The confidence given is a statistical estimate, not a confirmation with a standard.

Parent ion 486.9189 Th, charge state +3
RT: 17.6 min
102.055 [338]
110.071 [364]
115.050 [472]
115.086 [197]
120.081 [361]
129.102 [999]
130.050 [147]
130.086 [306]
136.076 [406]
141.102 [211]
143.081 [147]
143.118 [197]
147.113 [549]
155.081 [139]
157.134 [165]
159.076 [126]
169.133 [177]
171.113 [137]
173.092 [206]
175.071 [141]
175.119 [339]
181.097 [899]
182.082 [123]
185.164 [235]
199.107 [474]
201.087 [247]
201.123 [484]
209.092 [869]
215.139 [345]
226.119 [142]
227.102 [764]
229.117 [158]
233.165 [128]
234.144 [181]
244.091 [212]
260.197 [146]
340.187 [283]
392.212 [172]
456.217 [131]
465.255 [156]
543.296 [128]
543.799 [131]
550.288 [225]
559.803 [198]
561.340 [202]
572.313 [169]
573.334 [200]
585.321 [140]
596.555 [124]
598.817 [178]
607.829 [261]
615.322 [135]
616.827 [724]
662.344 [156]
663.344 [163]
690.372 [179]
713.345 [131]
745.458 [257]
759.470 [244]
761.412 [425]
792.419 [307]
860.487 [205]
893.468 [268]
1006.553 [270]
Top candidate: EPPELTGTK(+114.04)SASK - 0.99
Modifications: a diglycine remnant of ubiquitin on K9 | Formula: C61H103N17O24 | Theoretical neutral mass: 1457.7362 Da | Precursor error: -0.9 ppm | Intensity explained: 37% | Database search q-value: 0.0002 | Precursor neutral mass: 1457.735 Da | Order taken from the database: E1-P2, P3-E4, G7-K9, S10-A11
Fragment ions: 102.055 (a1), 129.102 (y1-H2O), 130.086 (y1-NH3), 147.113 (y1), 199.107 (a2), 209.092 (b2-H2O), 227.102 (b2), 234.144 (y2), 340.187 (int(PEL)), 392.212 (y4), 616.827 (y11++), 792.419 (y7), 893.468 (y8), 1006.553 (y9)

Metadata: The specimen is from Arabidopsis thaliana. Recorded for this sample: material: seedling; treatment: dexamethasone (DEX); dose: 10 uM; time: 6 h; medium: Murashige and Skoog medium; extract: ubiquitin remnant (K-ε-GG) peptide immunoprecipitation. Protein cleavage by trypsin. Instrument: Q Exactive Plus (fragmentation by HCD).